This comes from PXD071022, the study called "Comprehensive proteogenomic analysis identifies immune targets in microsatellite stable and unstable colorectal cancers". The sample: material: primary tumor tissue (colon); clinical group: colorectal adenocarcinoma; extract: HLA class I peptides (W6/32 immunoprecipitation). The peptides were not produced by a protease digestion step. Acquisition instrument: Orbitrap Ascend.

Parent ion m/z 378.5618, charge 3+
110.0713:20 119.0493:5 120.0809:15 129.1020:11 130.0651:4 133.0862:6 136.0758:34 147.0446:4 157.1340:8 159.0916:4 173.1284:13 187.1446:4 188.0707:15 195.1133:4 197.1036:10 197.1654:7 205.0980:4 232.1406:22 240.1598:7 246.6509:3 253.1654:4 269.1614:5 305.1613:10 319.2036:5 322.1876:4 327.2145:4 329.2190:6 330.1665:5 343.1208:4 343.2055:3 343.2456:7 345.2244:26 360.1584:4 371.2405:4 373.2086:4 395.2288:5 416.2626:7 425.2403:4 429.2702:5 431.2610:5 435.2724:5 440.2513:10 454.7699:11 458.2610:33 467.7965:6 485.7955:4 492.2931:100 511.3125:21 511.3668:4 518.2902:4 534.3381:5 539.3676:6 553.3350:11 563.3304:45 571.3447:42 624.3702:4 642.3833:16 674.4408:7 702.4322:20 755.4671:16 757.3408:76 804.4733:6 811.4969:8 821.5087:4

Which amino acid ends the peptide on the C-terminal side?
Phenylalanine, i.e. F.

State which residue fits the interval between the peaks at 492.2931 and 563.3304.
gap=71.0373; residue=alanine (A); residue mass=71.0371

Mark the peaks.
322.1876 y2+ +RF; 492.2931 y4+ +IG; 246.6509 y4++; 563.3304 y5+ +A; 329.2190 b3+ +KSL; 458.2610 b4+ +E; 571.3447 b5+ +L; 642.3833 b6+ +A; 755.4671 b7+ +I; 305.1613 y2-NH3+; 440.2513 b4-H2O+; 553.3350 b5-H2O+; 624.3702 b6-H2O+; 327.2145 internal IGR; 330.1665 internal SLE; 120.0809 F immonium

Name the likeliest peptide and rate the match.
KSLELAIGRF (0.99)

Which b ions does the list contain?
b3, b4, b5, b6 and b7.